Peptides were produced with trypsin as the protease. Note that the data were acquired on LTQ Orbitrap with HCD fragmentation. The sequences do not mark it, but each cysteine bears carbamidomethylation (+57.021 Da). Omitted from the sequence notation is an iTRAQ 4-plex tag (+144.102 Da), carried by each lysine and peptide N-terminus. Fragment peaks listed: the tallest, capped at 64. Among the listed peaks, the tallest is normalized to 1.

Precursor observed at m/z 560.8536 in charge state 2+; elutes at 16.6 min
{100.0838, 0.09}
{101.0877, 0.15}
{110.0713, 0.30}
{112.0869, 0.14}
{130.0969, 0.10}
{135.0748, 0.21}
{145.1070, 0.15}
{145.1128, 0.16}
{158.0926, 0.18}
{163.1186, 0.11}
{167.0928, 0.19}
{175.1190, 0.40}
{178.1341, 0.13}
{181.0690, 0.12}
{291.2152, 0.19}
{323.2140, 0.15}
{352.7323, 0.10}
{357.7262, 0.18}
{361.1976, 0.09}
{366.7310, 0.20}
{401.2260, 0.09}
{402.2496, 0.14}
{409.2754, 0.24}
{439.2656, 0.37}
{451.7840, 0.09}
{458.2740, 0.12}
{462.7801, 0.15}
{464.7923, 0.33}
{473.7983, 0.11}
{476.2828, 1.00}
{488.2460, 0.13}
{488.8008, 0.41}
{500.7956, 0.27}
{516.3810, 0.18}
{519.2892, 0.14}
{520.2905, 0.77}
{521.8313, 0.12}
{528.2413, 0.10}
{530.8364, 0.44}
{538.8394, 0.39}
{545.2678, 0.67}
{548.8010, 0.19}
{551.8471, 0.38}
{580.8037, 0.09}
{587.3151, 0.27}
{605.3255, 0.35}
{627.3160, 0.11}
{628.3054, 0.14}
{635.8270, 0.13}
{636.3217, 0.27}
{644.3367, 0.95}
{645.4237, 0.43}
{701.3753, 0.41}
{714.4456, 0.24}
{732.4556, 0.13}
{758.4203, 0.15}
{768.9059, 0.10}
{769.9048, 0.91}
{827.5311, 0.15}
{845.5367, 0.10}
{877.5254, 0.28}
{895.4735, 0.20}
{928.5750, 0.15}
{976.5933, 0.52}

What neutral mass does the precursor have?
A neutral mass of 1119.693 Da follows from (m/z − 1.00728) × 2.

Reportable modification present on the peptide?
Negative.

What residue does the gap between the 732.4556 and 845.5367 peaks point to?
The step is 113.0811; leucine or isoleucine (L/I) has residue mass 113.0841 and matches it.

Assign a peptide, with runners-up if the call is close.
VKESITR
Match probability: 0.90
Other possibilities: -

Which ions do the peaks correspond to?
476.2828  y4
645.4237  b3
175.1190  y1
551.8471  p-H2O²⁺
439.2656  y6²⁺
605.3255  y5
464.7923  b6-H2O²⁺
877.5254  y6
587.3151  y5-H2O
714.4456  b4-H2O
366.7310  b4²⁺
158.0926  y1-NH3
357.7262  b4-H2O²⁺
516.3810  b2
928.5750  b6-H2O
827.5311  b5-H2O
112.0869  R-NH3 immonium
732.4556  b4
458.2740  y4-H2O
473.7983  b6²⁺
845.5367  b5

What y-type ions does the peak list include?
y1, y4, y5 and y6.

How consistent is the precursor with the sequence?
The expected m/z is 560.8500, making the error +6.3 ppm.

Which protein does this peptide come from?
Filamin-A (FLNA, P21333), residues 2140 to 2146 (other genes whose proteins hold it: 1).

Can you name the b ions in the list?
b2, b3, b4, b5 and b6.